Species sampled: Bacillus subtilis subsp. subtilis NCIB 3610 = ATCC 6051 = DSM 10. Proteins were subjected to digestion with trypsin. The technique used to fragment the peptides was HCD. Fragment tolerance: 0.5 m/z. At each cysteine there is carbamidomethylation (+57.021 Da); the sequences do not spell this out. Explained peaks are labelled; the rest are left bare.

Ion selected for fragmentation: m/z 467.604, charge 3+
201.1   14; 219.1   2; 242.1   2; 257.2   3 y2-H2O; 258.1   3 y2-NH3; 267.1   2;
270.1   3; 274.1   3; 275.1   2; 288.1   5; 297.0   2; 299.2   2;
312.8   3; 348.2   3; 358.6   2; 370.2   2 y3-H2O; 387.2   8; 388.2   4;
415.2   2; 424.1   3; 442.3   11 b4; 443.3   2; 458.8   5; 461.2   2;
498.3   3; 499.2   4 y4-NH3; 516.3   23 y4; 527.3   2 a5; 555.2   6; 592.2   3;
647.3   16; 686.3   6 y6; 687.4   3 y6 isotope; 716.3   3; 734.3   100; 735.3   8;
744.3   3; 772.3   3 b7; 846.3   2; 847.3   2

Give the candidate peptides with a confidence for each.
KAELLCGIQLQK [0.99]

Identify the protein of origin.
UPF0637 protein YktB (yktB, Q45498), residues 166 to 177.